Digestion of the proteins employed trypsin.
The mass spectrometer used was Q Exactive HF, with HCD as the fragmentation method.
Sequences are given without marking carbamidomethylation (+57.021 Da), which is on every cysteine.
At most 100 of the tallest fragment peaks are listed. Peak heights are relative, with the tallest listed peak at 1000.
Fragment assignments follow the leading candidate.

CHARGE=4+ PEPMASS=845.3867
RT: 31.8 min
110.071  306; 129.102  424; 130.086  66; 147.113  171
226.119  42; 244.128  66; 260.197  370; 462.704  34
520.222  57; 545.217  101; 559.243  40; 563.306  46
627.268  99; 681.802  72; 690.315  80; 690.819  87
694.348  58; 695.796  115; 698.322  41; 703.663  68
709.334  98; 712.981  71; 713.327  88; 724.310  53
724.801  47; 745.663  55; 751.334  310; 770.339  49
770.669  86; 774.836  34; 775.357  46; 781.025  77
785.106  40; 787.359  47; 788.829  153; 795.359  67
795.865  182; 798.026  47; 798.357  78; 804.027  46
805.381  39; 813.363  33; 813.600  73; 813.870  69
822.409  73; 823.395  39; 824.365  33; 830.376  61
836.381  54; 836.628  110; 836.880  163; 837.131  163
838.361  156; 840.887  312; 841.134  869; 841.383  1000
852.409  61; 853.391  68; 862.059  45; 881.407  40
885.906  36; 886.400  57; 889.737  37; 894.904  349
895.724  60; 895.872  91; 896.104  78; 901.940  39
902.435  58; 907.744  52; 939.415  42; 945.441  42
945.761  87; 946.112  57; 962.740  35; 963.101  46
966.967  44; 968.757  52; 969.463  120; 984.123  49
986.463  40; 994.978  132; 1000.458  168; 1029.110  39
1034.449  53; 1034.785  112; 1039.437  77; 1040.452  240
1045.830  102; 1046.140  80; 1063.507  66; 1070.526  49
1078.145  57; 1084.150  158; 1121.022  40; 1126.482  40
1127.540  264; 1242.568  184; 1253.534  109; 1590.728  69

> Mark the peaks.
147.113 y1 +K; 260.197 y2 +L; 563.306 y5 +STD; 694.348 y6 +M; 822.409 y7 +Q; 969.463 y8 +F; 1070.526 y9 +T; 1127.540 y10 +G; 1242.568 y11 +D; 690.315 y12^2+ +H; 1590.728 y14 +PN; 795.865 y14^2+; 852.409 y15^2+ +L; 901.940 y16^2+ +V; 994.978 y18^2+ +GE; 1063.507 y19^2+ +H; 709.334 y19^3+; 1121.022 y20^2+ +D; 862.059 y23^3+ +EDV; 907.744 y24^3+ +H; 945.441 y25^3+ +L; 1084.150 y29^3+; 813.363 y29^4+; 244.128 b2 +KD; 545.217 b5 +GED; 795.359 b7 +LH; 462.704 b8^2+ +E; 1039.437 b9 +D; 520.222 b9^2+; 1253.534 b11 +VD; 627.268 b11^2+; 695.796 b12^2+ +H; 724.310 b13^2+ +G; 788.829 b14^2+ +E; 838.361 b15^2+ +V; 559.243 b15^3+; 894.904 b16^2+ +L; 1000.458 b18^2+ +PN; 712.981 b19^3+ +H; 1126.482 b20^2+ +D; 751.334 b20^3+; 770.339 b21^3+ +G; 804.027 b22^3+ +T; 895.724 b24^3+ +FQ; 939.415 b25^3+ +M; 1040.452 b28^3+ +STD; 1078.145 b29^3+ +L; 129.102 y1-18; 130.086 y1-17; 805.381 y7-17; 681.802 y12-17^2+; 787.359 y14-17^2+; 986.463 y18-17^2+; 226.119 b2-18; 885.906 b16-18^2+; 886.400 b16-17^2+; 840.887 precursor-18^4+; 841.134 precursor-17^4+; 110.071 imm(H); 690.819 y12^2+ M+1; 770.669 b21^3+ M+1; 841.383 precursor-17^4+ M+1; 902.435 y16^2+ M+1

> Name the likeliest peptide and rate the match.
KDGEDLHEDVDHGEVLPNHDGTFQMSTDLK (0.99)